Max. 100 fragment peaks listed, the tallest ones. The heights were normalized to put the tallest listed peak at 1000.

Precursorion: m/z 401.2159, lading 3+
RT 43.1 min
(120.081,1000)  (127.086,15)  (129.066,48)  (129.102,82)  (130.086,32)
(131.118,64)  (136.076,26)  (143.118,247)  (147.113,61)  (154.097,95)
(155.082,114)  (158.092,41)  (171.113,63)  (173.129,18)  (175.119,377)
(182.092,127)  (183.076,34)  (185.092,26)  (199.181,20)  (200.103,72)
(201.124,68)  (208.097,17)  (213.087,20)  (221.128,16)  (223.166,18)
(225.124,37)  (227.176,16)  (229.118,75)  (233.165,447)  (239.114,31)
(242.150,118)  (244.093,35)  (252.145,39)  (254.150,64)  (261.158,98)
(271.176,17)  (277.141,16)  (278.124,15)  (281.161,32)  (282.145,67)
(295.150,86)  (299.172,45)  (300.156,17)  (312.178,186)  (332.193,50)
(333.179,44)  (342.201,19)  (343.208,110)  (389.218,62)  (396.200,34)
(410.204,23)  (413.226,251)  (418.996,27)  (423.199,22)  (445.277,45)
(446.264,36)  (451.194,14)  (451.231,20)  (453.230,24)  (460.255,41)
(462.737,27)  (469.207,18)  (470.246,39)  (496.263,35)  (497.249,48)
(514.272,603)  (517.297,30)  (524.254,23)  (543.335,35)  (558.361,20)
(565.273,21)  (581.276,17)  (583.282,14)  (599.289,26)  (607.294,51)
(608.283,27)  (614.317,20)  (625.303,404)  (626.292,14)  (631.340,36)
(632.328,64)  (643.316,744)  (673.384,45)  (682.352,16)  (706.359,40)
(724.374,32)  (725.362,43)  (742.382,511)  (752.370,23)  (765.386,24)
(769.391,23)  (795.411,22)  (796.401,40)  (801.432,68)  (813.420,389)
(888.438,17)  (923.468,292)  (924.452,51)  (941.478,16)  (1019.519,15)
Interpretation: FLQAVETTHR (0.99)
Calculated monoisotopic mass: 1200.6251 Da; Mass error: +0.6 ppm; Matched intensity: 75%; Bond coverage: 8 of 9; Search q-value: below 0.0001; Protein: Protein kinase domain-containing protein (g.11557, A0A1B6ERU0); Order taken from the database: F1-L2
Fragment ions: 120.081 = immonium F, 143.118 = AV-CO internal, 158.092 = y1-NH3, 171.113 = AV internal, 175.119 = y1, 200.103 = QA internal, 201.124 = VE-CO internal, 229.118 = VE internal, 233.165 = a2, 239.114 = TH internal, 242.150 = LQ internal, 261.158 = b2, 282.145 = AVE-H2O internal, 295.150 = y2-NH3, 299.172 = QAV internal, 300.156 = AVE internal, 312.178 = y2, 389.218 = b3, 396.200 = y3-NH3, 413.226 = y3, 460.255 = b4, 469.207 = ETTH internal, 496.263 = y4-H2O, 497.249 = y4-NH3, 514.272 = y4, 625.303 = y5-H2O, 626.292 = y5-NH3, 643.316 = y5, 724.374 = y6-H2O, 725.362 = y6-NH3, 742.382 = y6, 795.411 = y7-H2O, 796.401 = y7-NH3, 813.420 = y7, 923.468 = y8-H2O, 924.452 = y8-NH3, 941.478 = y8

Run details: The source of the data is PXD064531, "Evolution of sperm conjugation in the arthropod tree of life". Conditions of this sample: organism: Cuerna striata; material: spermatostyles (pooled from several males); extract: SDS-PAGE gel slice, in-gel tryptic digest; fraction: gel slice 3. Proteolytic enzyme: trypsin. The mass spectrometer used for acquisition was Orbitrap Fusion Lumos.